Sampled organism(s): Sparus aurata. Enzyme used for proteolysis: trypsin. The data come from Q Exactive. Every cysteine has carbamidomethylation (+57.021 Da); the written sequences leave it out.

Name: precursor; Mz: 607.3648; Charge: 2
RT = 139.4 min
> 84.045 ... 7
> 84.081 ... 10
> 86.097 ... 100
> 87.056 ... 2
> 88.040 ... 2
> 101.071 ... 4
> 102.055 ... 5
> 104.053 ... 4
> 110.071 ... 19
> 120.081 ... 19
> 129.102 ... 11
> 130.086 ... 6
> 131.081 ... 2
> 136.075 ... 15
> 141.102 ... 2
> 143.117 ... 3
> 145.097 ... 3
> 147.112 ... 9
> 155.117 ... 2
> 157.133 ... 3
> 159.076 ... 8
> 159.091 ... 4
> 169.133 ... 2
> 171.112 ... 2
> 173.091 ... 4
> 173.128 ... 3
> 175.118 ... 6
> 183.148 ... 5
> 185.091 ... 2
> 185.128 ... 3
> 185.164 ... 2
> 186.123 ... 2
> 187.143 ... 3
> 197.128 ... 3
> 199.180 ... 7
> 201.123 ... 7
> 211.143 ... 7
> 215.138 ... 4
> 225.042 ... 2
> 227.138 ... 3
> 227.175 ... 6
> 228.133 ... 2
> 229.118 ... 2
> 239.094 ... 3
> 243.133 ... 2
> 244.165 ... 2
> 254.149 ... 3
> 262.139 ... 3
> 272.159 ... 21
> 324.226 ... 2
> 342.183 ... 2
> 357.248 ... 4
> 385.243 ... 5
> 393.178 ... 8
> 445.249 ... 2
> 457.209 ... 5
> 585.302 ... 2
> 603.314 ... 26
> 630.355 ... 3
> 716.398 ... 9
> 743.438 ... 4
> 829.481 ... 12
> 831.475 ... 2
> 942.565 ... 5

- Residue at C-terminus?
  Residue: lysine (K).

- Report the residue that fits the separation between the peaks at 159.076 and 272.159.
  Gap of 113.083 observed, consistent with residue mass 113.084 for leucine or isoleucine (L/I).

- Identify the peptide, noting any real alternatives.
    TGLILLPIMDK - very high

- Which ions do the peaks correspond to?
  y1 = 147.112, y2 = 262.139, y3 = 393.178, y5 = 603.314, y6 = 716.398, y7 = 829.481, y8 = 942.565, b2 = 159.076, b3 = 272.159, b4 = 385.243, y1-H2O = 129.102, y1-NH3 = 130.086, y5-H2O = 585.302, b3-H2O = 254.149, a2 = 131.081, a3 = 244.165, a4 = 357.248, internal GL-CO = 143.117, internal GL = 171.112, internal LP-CO = 183.148, internal LI-CO = 199.180, internal LP = 211.143, internal LI = 227.175, internal LLP = 324.226, internal PIM = 342.183, internal PIMD = 457.209, K-NH3 immonium = 84.081, L/I immonium = 86.097, D immonium = 88.040, M immonium = 104.053

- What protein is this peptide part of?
  Desmoplakin b (LOC115591463, A0A671W225), residues 4113 to 4123.